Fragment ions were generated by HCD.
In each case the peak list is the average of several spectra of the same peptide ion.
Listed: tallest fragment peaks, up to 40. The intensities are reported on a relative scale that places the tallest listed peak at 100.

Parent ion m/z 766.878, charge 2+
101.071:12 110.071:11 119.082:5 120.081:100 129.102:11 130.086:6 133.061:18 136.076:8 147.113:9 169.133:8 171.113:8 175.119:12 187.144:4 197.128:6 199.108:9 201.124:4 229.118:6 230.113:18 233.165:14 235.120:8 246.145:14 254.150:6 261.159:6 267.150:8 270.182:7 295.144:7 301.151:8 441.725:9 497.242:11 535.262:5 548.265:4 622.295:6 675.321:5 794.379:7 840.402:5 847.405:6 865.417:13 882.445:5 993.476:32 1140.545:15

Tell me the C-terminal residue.
Asparagine [N].

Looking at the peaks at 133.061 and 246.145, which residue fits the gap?
Observed 113.084, residue mass 113.084, matched to leucine or isoleucine (L/I).

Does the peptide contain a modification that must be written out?
No, nothing to report.

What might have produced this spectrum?
TQAPHSATAQFFIN
Assignment confidence: 0.99
Not ruled out: -

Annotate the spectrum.
y1 = 133.061, y2 = 246.145, b2 = 230.113, b3 = 301.151, b5 = 535.262, b6 = 622.295, b8 = 794.379, b9 = 865.417, b10 = 993.476, b10^2 = 497.242, b11 = 1140.545, y2-NH3 = 229.118, b7-H2O = 675.321, b9-H2O = 847.405, FI-CO internal = 233.165, PH internal = 235.120, FI internal = 261.159, FF-CO internal = 267.150, FF internal = 295.144, Q immonium = 101.071, H immonium = 110.071, F immonium = 120.081

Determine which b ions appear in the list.
b2, b3, b5, b6, b8, b9, b10 and b11.

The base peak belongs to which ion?
At m/z 120.081: F immonium, corresponding to the immonium ion of phenylalanine.

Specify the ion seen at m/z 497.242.
m/z 497.242 represents b10^2, namely the first 10 residues (TQAPHSATAQ), charge 2+.

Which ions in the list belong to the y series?
y1 and y2.